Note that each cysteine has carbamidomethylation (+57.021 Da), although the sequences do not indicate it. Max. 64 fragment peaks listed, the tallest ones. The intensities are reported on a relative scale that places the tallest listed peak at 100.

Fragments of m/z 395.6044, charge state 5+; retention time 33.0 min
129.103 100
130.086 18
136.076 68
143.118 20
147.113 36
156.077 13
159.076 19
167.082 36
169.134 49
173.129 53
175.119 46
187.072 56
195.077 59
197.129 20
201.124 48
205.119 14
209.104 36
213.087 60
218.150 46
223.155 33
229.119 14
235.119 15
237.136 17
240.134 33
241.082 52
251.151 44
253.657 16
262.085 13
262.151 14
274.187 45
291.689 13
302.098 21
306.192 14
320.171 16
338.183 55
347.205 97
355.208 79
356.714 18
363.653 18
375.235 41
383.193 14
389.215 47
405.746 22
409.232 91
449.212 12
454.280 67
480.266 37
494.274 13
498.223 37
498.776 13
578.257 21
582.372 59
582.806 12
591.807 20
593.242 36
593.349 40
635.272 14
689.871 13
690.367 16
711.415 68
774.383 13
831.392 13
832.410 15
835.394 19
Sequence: EESLHPVGEDAVEKVHAK, high, 99%
Explained intensity: 44% | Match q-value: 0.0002 | From protein: Biotin-dependent acetyl-/propionyl-coenzyme A carboxylase beta5 subunit (accD5, P9WQH7) | Location: 37-54 | Observed mass: 1972.986 Da
Peak labels: {"129.10": "y1-H2O+", "347.21": "y6-H2O++", "355.21": "y3+", "711.42": "y6+", "454.28": "y4+", "582.37": "y5+", "338.18": "y3-NH3+", "241.08": "b2-H2O+", "201.12": "y2-NH3+", "218.15": "y2+", "498.22": "int. PVGED", "147.11": "y1+", "405.75": "y7++", "578.26": "b5-H2O+", "302.10": "int. GED", "591.81": "y11++", "130.09": "y1-NH3+", "690.37": "y13++ isotope", "383.19": "int. PVGE", "494.27": "int. EKVH", "689.87": "y13++", "774.38": "b7-H2O+", "498.78": "y9++", "831.39": "b8-H2O+", "291.69": "y5++", "582.81": "y11-H2O++"}

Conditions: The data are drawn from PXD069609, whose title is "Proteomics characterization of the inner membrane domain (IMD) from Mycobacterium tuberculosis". Organism(s): Mycobacterium tuberculosis TBR27. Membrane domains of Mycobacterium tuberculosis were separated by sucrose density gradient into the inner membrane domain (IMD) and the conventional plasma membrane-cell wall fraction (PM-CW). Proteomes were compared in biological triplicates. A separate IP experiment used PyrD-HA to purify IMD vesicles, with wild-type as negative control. Sample details: material: inner membrane domain fraction; medium: Middlebrook 7H9 with OADC. Peptides were produced with trypsin as the protease. Instrument used: Q Exactive.